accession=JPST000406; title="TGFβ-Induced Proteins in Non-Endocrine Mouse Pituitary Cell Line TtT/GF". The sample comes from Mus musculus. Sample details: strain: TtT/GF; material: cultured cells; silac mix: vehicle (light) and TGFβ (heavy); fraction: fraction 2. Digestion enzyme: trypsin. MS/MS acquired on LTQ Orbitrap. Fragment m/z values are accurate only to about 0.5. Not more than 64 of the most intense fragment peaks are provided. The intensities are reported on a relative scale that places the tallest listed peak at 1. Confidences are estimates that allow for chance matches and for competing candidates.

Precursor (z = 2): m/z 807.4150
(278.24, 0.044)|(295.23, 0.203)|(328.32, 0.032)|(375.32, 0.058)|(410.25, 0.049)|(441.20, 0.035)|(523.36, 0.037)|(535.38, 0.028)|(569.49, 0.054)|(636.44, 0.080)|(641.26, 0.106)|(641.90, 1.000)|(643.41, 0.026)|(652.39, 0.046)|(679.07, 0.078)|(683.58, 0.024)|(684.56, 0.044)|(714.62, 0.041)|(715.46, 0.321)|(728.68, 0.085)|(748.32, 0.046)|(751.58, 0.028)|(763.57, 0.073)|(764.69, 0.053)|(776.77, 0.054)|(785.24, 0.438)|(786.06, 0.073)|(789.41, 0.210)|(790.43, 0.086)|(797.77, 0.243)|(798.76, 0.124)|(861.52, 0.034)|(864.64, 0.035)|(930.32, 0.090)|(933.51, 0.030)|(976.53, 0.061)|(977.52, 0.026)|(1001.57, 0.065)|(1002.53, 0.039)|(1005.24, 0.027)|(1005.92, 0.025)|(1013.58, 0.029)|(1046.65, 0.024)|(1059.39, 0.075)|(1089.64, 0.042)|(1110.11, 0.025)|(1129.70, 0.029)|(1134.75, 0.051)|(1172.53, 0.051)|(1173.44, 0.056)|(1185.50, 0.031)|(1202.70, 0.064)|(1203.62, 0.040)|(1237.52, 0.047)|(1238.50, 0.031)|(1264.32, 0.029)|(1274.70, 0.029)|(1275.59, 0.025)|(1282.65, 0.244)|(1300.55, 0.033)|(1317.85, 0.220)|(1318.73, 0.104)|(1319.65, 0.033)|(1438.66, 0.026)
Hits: {"ALFPGDSEIDQLFR[Label:13C(6)]": "99%"}
Calculated mass: 1612.8193 Da; Error: -2.4 ppm; Bond coverage: 8 of 13; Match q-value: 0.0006
Fragment assignments:
328.32	y2
441.20	y3
569.49	y4
641.90	y11^2
684.56	y5
715.46	y12^2
789.41	a8
930.32	b9
1013.58	y8
1173.44	b11
1185.50	y10
1282.65	y11